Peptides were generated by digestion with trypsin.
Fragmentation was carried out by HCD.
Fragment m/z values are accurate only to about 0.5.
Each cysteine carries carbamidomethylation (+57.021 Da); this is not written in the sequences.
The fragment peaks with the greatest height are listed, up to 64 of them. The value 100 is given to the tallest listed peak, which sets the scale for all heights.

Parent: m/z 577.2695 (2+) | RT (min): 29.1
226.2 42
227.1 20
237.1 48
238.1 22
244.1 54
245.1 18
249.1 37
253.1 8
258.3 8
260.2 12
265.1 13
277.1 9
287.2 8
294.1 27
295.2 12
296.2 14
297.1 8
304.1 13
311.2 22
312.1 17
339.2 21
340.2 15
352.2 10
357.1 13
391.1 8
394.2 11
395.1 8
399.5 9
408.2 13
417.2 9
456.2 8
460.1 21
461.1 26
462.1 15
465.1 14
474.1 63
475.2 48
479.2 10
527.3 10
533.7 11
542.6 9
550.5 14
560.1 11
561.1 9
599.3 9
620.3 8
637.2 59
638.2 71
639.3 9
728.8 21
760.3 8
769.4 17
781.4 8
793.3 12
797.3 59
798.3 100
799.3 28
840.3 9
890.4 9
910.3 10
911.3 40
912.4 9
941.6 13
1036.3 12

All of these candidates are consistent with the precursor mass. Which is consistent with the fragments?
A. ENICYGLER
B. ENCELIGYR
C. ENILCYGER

A

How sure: 99%
Peak assignments: 244.1 b2 | 287.2 y2-17 | 304.1 y2 | 339.2 b3-18 | 357.1 b3 | 417.2 y3 | 456.2 y4-18 | 474.1 y4 | 620.3 y5-17 | 637.2 y5 | 797.3 y6 | 910.3 y7